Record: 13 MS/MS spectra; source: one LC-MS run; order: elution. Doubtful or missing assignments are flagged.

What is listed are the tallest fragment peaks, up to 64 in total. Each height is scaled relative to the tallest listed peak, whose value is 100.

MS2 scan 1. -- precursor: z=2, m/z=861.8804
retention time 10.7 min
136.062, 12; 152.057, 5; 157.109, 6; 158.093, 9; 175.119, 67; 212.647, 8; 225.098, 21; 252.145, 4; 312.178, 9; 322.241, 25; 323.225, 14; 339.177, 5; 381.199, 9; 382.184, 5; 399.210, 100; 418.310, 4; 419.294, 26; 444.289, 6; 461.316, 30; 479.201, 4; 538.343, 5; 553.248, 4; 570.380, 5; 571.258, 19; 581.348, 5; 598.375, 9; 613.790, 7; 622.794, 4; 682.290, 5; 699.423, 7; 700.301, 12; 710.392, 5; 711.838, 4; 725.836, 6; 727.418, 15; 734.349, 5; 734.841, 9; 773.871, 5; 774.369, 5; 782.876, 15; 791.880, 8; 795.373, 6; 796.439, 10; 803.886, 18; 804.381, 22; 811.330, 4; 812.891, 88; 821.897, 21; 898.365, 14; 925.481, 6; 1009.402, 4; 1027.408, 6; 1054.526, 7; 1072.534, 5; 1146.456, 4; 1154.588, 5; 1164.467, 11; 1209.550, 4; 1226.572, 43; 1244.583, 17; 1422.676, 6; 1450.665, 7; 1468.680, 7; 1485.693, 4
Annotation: 175.119 -> y1, 312.178 -> y2, 399.210 -> y3, 571.258 -> y5, 700.301 -> y6, 461.316 -> b1, 598.375 -> b2, 727.418 -> b3, 157.109 -> y1-H2O, 158.093 -> y1-NH3, 381.199 -> y3-H2O, 382.184 -> y3-NH3, 553.248 -> y5-H2O, 682.290 -> y6-H2O, 811.330 -> y7-H2O, 898.365 -> y8-H3PO4, 1027.408 -> y9-H3PO4, 1164.467 -> y10-H3PO4, 581.348 -> b2-NH3, 710.392 -> b3-NH3, 796.439 -> b4-H3PO4, 925.481 -> b5-H3PO4, 1054.526 -> b6-H3PO4, 1226.572 -> b8-H3PO4, 613.790 -> b8-H3PO4^2+, 1450.665 -> b10-H3PO4, 725.836 -> b10-H3PO4^2+, 570.380 -> a2, 699.423 -> a3, 812.891 -> parent-H3PO4^2+, 225.098 -> int. SH
Best candidate: (+304.21)-RHES(+79.97)EEGDSHR
How sure: 0.99
Matched intensity: 65%
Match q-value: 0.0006

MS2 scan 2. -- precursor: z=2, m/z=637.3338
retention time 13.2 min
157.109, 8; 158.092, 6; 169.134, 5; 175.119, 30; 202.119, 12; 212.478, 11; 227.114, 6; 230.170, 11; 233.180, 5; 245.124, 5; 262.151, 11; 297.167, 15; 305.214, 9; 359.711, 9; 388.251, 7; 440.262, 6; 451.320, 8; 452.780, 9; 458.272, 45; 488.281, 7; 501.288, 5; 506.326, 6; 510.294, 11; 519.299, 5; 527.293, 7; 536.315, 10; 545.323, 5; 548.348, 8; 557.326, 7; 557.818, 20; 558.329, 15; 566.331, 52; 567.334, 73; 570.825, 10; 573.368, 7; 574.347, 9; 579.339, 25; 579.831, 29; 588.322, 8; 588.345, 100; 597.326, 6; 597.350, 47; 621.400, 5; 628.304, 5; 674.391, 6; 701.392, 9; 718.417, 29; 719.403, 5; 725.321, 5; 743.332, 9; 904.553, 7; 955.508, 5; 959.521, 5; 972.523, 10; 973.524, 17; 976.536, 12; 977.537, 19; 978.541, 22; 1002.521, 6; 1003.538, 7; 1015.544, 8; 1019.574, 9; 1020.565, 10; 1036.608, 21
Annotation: 175.119 -> y1, 262.151 -> y2, 458.272 -> y4, 548.348 -> b2, 157.109 -> y1-H2O, 158.092 -> y1-NH3, 245.124 -> y2-NH3, 440.262 -> y4-H2O, 527.293 -> y5-H3PO4, 718.417 -> b4-H3PO4, 359.711 -> b4-H3PO4^2+, 501.288 -> b7-H3PO4^2+, 621.400 -> a3, 588.345 -> parent-H3PO4^2+, 305.214 -> intact tag
Best candidate: (+304.21)-SRTS(+79.97)PVSR
How sure: 0.98
Matched intensity: 31%

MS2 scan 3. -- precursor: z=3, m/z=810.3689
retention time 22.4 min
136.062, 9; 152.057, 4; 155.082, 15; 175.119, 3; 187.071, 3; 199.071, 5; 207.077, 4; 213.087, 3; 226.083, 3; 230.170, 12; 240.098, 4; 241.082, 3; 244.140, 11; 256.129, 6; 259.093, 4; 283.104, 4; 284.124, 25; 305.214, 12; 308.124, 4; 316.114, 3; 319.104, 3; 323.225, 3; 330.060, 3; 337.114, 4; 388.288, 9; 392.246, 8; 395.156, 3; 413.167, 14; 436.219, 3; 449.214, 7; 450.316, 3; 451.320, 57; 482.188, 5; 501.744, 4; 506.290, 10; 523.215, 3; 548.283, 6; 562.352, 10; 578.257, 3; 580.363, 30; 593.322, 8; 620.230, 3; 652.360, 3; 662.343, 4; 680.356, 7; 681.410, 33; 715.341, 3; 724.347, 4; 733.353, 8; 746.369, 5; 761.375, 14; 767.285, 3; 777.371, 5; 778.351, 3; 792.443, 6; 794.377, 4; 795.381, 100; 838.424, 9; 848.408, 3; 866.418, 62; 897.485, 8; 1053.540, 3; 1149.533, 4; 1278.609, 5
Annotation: 451.320 -> y1, 580.363 -> y2, 681.410 -> y3, 897.485 -> y5, 392.246 -> b1, 506.290 -> b2, 593.322 -> b3, 680.356 -> b4, 795.381 -> b5, 866.418 -> b6, 1149.533 -> b9, 562.352 -> y2-H2O, 792.443 -> y4-H2O, 1053.540 -> y7-H3PO4, 733.353 -> y11-H3PO4^2+, 662.343 -> b4-H2O, 777.371 -> b5-H2O, 778.351 -> b5-NH3, 848.408 -> b6-H2O, 652.360 -> a4, 838.424 -> a6, 155.082 -> int. PG, 187.071 -> int. DA, 241.082 -> int. EE-H2O, 259.093 -> int. EE, 284.124 -> int. DAP, 316.114 -> int. GEE, 413.167 -> int. PGEE, 305.214 -> intact tag
Best candidate: (+304.21)-SNSSDAPGEES(+79.97)SSETEK(+304.21)
How sure: 0.50
Other contenders: (+304.21)-SNSSDAPGEESS(+79.97)SETEK(+304.21) 0.45
The fragments leave the site open.

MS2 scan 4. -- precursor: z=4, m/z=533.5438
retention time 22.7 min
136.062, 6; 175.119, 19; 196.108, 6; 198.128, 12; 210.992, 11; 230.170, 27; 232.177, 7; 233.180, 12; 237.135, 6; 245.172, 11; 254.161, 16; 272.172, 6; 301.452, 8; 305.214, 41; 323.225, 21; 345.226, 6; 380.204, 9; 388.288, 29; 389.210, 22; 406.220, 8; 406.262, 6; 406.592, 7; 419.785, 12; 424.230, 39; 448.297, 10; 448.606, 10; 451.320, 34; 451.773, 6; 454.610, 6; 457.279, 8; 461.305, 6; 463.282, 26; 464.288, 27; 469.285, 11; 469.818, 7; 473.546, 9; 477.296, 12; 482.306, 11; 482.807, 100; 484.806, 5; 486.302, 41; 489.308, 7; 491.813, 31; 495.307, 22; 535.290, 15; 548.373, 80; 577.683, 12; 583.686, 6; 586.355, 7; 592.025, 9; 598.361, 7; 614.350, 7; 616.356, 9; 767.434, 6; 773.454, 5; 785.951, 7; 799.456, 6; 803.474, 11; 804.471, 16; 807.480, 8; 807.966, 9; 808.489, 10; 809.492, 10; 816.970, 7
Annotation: 451.320 -> y1, 548.373 -> y2, 535.290 -> y6^2+, 406.262 -> b1, 419.785 -> b2^2+, 448.297 -> b3^2+, 486.302 -> y6-H3PO4^2+, 482.807 -> b4-H3PO4^2+, 305.214 -> intact tag
Best candidate: (+304.21)-TK(+304.21)GS(+79.97)PRTS(+79.97)PK(+304.21)
How sure: 0.85
Other contenders: (+304.21)-TK(+304.21)GS(+79.97)PRT(+79.97)SPK(+304.21) 0.15
The fragments leave the site open.
Matched intensity: 34%

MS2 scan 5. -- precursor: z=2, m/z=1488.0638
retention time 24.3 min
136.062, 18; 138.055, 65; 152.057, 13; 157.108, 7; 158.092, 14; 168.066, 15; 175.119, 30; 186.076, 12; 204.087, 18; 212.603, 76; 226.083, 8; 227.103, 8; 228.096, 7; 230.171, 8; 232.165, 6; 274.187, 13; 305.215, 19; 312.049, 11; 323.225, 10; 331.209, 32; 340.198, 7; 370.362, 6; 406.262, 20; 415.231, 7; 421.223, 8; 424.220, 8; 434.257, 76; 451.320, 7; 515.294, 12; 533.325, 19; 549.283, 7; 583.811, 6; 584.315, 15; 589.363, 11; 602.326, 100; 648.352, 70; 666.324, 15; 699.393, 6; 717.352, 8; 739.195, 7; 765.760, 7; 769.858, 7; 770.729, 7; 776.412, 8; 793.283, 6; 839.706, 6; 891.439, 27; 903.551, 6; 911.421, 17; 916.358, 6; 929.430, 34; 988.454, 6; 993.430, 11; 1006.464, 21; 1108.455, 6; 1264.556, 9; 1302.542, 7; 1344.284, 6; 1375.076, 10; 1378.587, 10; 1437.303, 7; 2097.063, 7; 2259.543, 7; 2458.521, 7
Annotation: 175.119 -> y1, 274.187 -> y2, 421.223 -> y3, 666.324 -> y6, 434.257 -> b1, 533.325 -> b2, 648.352 -> b3, 776.412 -> b4, 891.439 -> b5, 1006.464 -> b6, 1264.556 -> b8, 1378.587 -> b9, 157.108 -> y1-H2O, 158.092 -> y1-NH3, 515.294 -> y5-CH4SO, 602.326 -> y6-CH4SO, 717.352 -> y7-CH4SO, 993.430 -> y9-CH4SO, 1108.455 -> y10-CH4SO, 988.454 -> b6-H2O, 406.262 -> a1, 305.215 -> intact tag
Best candidate: (+304.21)-EVDQDDEENS(+79.97)EEDEM(+15.99)DSGTM(+15.99)VR
How sure: 0.98
Matched intensity: 49%
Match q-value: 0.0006

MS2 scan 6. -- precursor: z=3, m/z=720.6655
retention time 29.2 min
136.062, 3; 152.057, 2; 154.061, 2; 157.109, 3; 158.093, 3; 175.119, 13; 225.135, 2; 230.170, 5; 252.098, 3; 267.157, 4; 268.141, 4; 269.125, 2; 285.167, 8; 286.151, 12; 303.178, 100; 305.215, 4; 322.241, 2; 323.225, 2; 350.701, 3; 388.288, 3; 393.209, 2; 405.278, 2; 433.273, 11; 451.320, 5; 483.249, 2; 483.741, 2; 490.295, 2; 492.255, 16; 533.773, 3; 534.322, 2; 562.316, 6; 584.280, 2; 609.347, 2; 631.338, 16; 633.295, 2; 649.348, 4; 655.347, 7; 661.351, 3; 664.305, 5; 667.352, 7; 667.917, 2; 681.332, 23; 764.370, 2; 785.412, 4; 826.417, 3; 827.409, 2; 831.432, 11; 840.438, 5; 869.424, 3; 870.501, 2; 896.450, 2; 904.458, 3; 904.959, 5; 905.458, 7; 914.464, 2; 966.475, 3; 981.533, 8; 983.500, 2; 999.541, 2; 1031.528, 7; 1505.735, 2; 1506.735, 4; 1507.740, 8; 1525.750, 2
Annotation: 175.119 -> y1, 303.178 -> y2, 633.295 -> y5, 983.500 -> y8, 492.255 -> y8^2+, 433.273 -> b1, 562.316 -> b2, 157.109 -> y1-H2O, 158.093 -> y1-NH3, 285.167 -> y2-H2O, 286.151 -> y2-NH3, 869.424 -> y7-NH3, 966.475 -> y8-NH3, 483.249 -> y8-H2O^2+, 483.741 -> y8-NH3^2+, 533.773 -> y9-H3PO4^2+, 667.352 -> y12-H3PO4^2+, 631.338 -> b3-H3PO4, 785.412 -> b5-H3PO4, 405.278 -> a1, 534.322 -> a2, 584.280 -> int. PRTND, 681.332 -> int. PPRTND, 305.215 -> intact tag
Best candidate: (+304.21)-QES(+79.97)PGIT(+79.97)PPRTNDQR
How sure: 0.99
Matched intensity: 63%

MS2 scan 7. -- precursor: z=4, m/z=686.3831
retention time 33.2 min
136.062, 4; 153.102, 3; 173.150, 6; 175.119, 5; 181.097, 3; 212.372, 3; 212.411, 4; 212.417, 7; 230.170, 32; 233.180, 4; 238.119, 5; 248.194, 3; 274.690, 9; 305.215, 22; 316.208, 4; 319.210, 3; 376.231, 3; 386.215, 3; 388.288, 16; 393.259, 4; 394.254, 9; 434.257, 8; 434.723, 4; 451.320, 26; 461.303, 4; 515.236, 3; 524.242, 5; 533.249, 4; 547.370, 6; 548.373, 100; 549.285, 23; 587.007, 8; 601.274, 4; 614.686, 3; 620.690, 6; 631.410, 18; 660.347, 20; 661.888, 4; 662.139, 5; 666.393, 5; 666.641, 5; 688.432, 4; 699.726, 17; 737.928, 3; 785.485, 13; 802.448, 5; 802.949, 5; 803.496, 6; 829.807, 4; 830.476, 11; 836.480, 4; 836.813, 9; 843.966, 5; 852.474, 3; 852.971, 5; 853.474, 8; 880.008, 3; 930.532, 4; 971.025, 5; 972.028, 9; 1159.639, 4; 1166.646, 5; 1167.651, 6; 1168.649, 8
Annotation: 451.320 -> y1, 548.373 -> y2, 274.690 -> y2^2+, 434.257 -> b1, 549.285 -> b2, 880.008 -> b7^2+, 587.007 -> b7^3+, 930.532 -> b8^2+, 620.690 -> b8^3+, 631.410 -> y3-H3PO4, 316.208 -> y3-H3PO4^2+, 688.432 -> y4-H3PO4, 785.485 -> y5-H3PO4, 661.888 -> parent-H3PO4^4+, 305.215 -> intact tag, 662.139 -> parent-H3PO4^4+ M+1
Best candidate: (+304.21)-EDSK(+304.21)K(+304.21)EETPGT(+79.97)PK(+304.21)
How sure: 0.99
Matched intensity: 46%

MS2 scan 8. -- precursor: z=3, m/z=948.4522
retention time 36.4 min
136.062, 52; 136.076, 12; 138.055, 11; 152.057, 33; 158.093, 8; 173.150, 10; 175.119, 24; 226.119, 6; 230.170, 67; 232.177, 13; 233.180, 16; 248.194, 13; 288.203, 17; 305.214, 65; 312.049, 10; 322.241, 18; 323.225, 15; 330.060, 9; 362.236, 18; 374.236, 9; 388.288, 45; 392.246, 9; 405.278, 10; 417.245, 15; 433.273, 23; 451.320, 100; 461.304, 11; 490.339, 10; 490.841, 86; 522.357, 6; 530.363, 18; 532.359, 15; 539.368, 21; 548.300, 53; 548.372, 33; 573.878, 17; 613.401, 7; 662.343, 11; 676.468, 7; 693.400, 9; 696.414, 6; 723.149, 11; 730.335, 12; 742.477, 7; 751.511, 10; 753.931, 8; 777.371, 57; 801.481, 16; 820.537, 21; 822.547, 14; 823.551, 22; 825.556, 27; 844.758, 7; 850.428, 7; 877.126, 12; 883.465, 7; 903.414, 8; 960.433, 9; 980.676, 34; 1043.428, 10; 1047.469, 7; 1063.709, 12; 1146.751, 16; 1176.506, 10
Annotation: 451.320 -> y1, 980.676 -> y3, 490.841 -> y3^2+, 362.236 -> b1, 433.273 -> b2, 548.300 -> b3, 662.343 -> b4, 777.371 -> b5, 1063.709 -> y4-H3PO4, 532.359 -> y4-H3PO4^2+, 903.414 -> b7-H3PO4, 960.433 -> b8-H3PO4, 1047.469 -> b9-H3PO4, 1176.506 -> b10-H3PO4, 405.278 -> a2, 136.076 -> immonium Y, 305.214 -> intact tag
Best candidate: (+304.21)-GADNDGS(+79.97)GSESGYTT(+79.97)PK(+304.21)K(+304.21)
How sure: 0.45
Other contenders: (+304.21)-GADNDGSGS(+79.97)ESGYTT(+79.97)PK(+304.21)K(+304.21) 0.20; (+304.21)-GADNDGSGSES(+79.97)GYTT(+79.97)PK(+304.21)K(+304.21) 0.10; (+304.21)-GADNDGSGSESGYT(+79.97)T(+79.97)PK(+304.21)K(+304.21) 0.10
The fragments leave the site open.

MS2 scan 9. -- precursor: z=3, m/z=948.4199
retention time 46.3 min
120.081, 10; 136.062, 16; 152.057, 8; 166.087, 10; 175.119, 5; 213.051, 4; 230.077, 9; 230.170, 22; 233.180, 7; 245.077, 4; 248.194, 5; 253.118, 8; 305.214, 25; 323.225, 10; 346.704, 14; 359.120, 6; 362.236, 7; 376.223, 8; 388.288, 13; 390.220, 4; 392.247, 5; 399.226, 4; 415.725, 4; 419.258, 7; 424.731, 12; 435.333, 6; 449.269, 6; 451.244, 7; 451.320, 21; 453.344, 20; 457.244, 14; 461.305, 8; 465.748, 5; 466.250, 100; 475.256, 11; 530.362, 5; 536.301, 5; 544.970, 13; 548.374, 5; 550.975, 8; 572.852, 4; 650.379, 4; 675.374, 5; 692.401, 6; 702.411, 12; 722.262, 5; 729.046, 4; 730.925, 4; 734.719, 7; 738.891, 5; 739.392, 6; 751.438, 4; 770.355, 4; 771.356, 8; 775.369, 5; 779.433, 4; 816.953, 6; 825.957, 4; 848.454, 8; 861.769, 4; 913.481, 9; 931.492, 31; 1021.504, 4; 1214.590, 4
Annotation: 166.087 -> y1, 253.118 -> y2, 362.236 -> b1, 449.269 -> b2, 536.301 -> b3, 692.401 -> b4, 346.704 -> b4^2+, 779.433 -> b5, 390.220 -> b5^2+, 675.374 -> b4-NH3, 848.454 -> b6-H3PO4, 424.731 -> b6-H3PO4^2+, 475.256 -> b7-H3PO4^2+, 825.957 -> b11-H3PO4^2+, 751.438 -> a5, 120.081 -> immonium F, 305.214 -> intact tag
Best candidate: (+304.21)-GSSRSS(+79.97)TPK(+304.21)GDM(+15.99)S(+79.97)AVNDESF
How sure: 0.75
Other contenders: (+304.21)-GSSRSS(+79.97)TPK(+304.21)GDM(+15.99)SAVNDES(+79.97)F 0.10; (+304.21)-GSSRSST(+79.97)PK(+304.21)GDM(+15.99)S(+79.97)AVNDESF 0.05
The fragments leave the site open.

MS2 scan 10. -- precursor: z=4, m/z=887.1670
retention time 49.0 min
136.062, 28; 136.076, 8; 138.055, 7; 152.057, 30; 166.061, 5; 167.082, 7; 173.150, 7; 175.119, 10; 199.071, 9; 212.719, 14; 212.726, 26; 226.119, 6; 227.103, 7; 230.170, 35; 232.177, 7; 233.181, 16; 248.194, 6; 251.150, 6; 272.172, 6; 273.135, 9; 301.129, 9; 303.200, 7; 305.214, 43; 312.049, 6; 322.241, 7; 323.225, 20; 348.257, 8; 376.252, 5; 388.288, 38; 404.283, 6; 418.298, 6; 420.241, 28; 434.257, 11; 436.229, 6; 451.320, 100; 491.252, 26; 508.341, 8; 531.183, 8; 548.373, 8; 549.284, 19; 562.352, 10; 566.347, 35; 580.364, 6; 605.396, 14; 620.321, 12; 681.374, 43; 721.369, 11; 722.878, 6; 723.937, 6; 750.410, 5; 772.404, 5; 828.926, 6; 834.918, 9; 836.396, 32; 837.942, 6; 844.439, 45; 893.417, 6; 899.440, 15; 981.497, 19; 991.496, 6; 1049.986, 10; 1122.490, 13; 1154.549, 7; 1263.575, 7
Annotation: 451.320 -> y1, 566.347 -> y2, 681.374 -> y3, 844.439 -> y4, 981.497 -> y5, 491.252 -> y5^2+, 420.241 -> b1, 549.284 -> b2, 620.321 -> b3, 721.369 -> b4, 836.396 -> b5, 893.417 -> b6, 1122.490 -> b9, 834.918 -> b11^2+, 899.440 -> b12^2+, 1049.986 -> b15^2+, 251.150 -> int. IH, 273.135 -> int. HY-CO, 301.129 -> int. HY, 531.183 -> int. HYDD, 562.352 -> int. K(+304.21)E, 136.076 -> immonium Y, 305.214 -> intact tag
Best candidate: (+304.21)-DEATDGGGDNK(+304.21)EGEDS(+79.97)SVIHYDDK(+304.21)
How sure: 0.55
Other contenders: (+304.21)-DEATDGGGDNK(+304.21)EGEDSS(+79.97)VIHYDDK(+304.21) 0.45
The fragments leave the site open.

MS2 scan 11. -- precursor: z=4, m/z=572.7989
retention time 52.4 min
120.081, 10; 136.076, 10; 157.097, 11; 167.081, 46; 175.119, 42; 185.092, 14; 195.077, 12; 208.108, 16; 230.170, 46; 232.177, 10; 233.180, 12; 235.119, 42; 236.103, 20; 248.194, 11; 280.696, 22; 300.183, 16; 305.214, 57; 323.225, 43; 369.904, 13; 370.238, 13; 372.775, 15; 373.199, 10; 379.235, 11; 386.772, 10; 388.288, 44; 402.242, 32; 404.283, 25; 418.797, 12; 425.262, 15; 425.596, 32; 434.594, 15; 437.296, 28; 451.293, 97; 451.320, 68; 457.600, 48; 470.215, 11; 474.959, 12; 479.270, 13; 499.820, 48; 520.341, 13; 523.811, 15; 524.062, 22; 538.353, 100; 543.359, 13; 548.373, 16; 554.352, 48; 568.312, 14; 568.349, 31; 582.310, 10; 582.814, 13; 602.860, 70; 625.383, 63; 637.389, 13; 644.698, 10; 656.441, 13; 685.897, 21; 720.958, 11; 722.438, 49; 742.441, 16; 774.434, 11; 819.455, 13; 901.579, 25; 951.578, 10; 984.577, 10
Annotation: 451.320 -> y1, 538.353 -> y2, 625.383 -> y3, 722.438 -> y4, 404.283 -> b1, 280.696 -> b2^2+, 386.772 -> b4^2+, 901.579 -> b5, 451.293 -> b5^2+, 499.820 -> b6^2+, 568.349 -> b7^2+, 379.235 -> b7^3+, 520.341 -> y2-H2O, 543.359 -> b2-NH3, 656.441 -> b3-NH3, 602.860 -> b8-H3PO4^2+, 157.097 -> int. PS-CO, 167.081 -> int. PS-H2O, 185.092 -> int. PS, 235.119 -> int. PH, 305.214 -> intact tag
Best candidate: (+304.21)-VRLVEPHS(+79.97)PS(+79.97)PSSK(+304.21)
How sure: 0.99
Matched intensity: 50%
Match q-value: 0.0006

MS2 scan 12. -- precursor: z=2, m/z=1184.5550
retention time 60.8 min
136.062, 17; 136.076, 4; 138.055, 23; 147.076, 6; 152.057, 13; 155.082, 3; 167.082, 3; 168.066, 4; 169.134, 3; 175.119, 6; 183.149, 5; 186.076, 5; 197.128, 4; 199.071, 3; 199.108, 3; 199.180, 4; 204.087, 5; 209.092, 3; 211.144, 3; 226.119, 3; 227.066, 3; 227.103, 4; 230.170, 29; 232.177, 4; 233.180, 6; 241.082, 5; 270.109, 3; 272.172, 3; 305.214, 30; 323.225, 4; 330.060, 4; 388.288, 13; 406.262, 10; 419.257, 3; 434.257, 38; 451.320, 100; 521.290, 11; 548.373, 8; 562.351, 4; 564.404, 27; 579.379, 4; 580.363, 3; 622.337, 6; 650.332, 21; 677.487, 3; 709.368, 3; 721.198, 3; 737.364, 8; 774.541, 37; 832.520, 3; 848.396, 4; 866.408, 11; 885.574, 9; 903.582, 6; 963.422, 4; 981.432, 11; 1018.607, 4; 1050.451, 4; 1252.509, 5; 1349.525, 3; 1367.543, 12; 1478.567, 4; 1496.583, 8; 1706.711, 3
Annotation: 451.320 -> y1, 564.404 -> y2, 677.487 -> y3, 774.541 -> y4, 903.582 -> y5, 1018.607 -> y6, 434.257 -> b1, 521.290 -> b2, 650.332 -> b3, 737.364 -> b4, 866.408 -> b5, 981.432 -> b6, 885.574 -> y5-H2O, 848.396 -> b5-H2O, 963.422 -> b6-H2O, 1050.451 -> b7-H3PO4, 1252.509 -> b9-H3PO4, 1367.543 -> b10-H3PO4, 1496.583 -> b11-H3PO4, 1706.711 -> b13-H3PO4, 406.262 -> a1, 622.337 -> a3, 709.368 -> a4, 183.149 -> int. PL-CO, 199.108 -> int. EP-CO, 209.092 -> int. EP-H2O, 211.144 -> int. PL, 227.103 -> int. EP, 305.214 -> intact tag
Best candidate: (+304.21)-ESESEDS(+79.97)SDDEPLIK(+304.21)
How sure: 0.70
Other contenders: (+304.21)-ESESEDSS(+79.97)DDEPLIK(+304.21) 0.25
The fragments leave the site open.

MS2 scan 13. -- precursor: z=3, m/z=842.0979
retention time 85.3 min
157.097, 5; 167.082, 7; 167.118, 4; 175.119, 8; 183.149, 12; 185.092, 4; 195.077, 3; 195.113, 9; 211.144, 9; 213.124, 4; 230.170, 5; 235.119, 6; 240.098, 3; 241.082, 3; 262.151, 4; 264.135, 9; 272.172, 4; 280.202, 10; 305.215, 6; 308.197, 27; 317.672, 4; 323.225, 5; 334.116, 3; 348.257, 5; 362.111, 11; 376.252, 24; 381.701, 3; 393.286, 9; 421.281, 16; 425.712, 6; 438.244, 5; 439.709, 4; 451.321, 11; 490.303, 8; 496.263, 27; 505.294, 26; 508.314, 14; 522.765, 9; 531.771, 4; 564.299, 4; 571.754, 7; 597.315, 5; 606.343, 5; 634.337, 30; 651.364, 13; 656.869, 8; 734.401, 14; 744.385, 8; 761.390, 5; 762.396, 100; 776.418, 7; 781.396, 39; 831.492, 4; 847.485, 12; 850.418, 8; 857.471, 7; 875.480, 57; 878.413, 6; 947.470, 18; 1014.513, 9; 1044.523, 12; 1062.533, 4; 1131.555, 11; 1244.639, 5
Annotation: 175.119 -> y1, 262.151 -> y2, 496.263 -> y4, 597.315 -> y5, 781.396 -> y7, 571.754 -> y10^2+, 376.252 -> b1, 505.294 -> b2, 634.337 -> b3, 762.396 -> b4, 875.480 -> b5, 850.418 -> y8-H3PO4, 425.712 -> y8-H3PO4^2+, 947.470 -> y9-H3PO4, 1044.523 -> y10-H3PO4, 522.765 -> y10-H3PO4^2+, 1131.555 -> y11-H3PO4, 1244.639 -> y12-H3PO4, 776.418 -> y15-H3PO4^2+, 744.385 -> b4-H2O, 857.471 -> b5-H2O, 348.257 -> a1, 606.343 -> a3, 734.401 -> a4, 847.485 -> a5, 157.097 -> int. SP-CO, 167.082 -> int. SP-H2O, 167.118 -> int. PP-CO, 183.149 -> int. LP-CO, 185.092 -> int. SP, 195.113 -> int. PP, 211.144 -> int. LP, 235.119 -> int. PH, 308.197 -> int. LPP, 362.111 -> int. PPS(+79.97), 421.281 -> int. LPPL, 508.314 -> int. PPLLS, 305.215 -> intact tag
Best candidate: (+304.21)-AEEQLPPLLSPPS(+79.97)PSTPHSR
How sure: 0.99
Matched intensity: 79%

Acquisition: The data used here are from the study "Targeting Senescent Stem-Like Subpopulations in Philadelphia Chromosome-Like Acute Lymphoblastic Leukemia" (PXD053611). The sample originates from Mus musculus. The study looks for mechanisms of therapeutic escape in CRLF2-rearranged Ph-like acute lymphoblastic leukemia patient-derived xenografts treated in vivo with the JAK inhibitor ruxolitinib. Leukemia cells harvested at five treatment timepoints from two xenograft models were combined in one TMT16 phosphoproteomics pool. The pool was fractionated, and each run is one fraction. The digest was prepared with trypsin. The spectra come from Q Exactive HF, and fragmentation was by HCD.